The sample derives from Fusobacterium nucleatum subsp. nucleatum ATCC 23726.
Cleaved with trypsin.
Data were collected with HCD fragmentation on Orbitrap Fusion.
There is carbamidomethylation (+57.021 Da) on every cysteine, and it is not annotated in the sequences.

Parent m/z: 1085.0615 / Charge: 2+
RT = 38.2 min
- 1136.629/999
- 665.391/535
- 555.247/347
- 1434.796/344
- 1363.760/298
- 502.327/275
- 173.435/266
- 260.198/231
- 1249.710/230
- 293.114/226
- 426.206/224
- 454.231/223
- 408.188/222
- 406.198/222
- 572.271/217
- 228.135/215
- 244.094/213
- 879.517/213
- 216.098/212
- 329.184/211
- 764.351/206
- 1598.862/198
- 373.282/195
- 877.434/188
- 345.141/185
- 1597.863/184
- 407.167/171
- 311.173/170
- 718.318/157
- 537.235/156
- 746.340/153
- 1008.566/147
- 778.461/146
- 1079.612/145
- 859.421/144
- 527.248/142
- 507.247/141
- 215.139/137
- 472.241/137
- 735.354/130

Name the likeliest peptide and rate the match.
GGLTNEYANIGAETIYEIIK - 99%

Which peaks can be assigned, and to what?
- 215.139: internal-LT
- 216.098: internal-TN
- 228.135: b3
- 244.094: internal-NE
- 260.198: y2
- 293.114: internal-EY
- 311.173: b4-18
- 329.184: b4
- 345.141: internal-TNE
- 373.282: y3
- 406.198: internal-IYE
- 426.206: b5-17
- 502.327: y4
- 507.247: internal-ETIY
- 555.247: b6-17
- 572.271: b6
- 665.391: y5
- 718.318: b7-17
- 879.517: y7
- 1008.566: y8
- 1079.612: y9
- 1136.629: y10
- 1249.710: y11
- 1363.760: y12
- 1434.796: y13
- 1597.863: y14
- 1598.862: y14 iso1

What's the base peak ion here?
The peak at m/z 1136.629 comes from y10, that is, the last 10 residues (GAETIYEIIK), charge 1+.

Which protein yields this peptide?
Serine/threonine protein kinase (HMPREF0397_2114, D5RFX9), residues 242 to 261.